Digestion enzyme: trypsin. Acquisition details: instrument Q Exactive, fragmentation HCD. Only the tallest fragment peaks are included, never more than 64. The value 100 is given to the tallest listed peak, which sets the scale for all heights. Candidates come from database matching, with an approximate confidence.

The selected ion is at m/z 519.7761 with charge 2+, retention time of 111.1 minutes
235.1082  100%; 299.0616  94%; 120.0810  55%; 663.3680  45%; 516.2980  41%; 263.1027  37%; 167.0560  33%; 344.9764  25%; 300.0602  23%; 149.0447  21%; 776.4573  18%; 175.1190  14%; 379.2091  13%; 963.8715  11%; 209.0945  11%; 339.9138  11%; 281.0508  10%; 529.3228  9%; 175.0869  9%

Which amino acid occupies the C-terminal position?
Arginine (R)

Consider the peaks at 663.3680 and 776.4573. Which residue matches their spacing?
A difference of 113.0893 is observed; it matches leucine or isoleucine (L/I), residue mass 113.0841.

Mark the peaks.
y1 +R 175.1190
y4 +PML 516.2980
y5 +F 663.3680
y6 +I 776.4573
b2 +DF 263.1027
a2 235.1082
imm(F) 120.0810

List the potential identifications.
1. DFIFPMLR [99%]